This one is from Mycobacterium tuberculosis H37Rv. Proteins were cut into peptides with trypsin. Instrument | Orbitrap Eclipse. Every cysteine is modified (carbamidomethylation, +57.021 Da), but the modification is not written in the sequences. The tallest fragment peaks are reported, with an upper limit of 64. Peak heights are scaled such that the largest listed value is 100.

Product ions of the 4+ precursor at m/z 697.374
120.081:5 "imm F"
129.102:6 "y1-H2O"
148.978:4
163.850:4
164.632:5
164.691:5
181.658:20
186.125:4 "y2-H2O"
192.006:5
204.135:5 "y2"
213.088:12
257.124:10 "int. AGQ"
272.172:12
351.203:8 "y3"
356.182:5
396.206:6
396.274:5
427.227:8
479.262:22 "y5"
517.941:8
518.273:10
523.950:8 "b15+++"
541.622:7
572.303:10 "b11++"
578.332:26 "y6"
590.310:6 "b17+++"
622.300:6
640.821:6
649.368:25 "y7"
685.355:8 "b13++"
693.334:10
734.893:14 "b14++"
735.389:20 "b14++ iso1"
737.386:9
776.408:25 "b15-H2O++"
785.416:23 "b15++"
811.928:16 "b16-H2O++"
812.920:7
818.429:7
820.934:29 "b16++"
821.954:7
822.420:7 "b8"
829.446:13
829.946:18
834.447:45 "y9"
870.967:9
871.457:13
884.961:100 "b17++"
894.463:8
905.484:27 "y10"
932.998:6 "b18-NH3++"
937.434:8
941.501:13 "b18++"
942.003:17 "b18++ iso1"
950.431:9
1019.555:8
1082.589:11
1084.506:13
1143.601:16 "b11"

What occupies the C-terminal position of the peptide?
Lysine [K].

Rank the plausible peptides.
RAHTVAADLAHPEVTAQLAGQAVGAFGK
Probability correct: 99%

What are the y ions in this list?
y2, y3, y5, y6, y7, y9 and y10.

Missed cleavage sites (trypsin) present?
Missed cleavages: 1; C-terminal to R1.

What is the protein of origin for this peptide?
Uncharacterized oxidoreductase Rv0927c (Rv0927c, P9WGQ5), residues 60 to 87.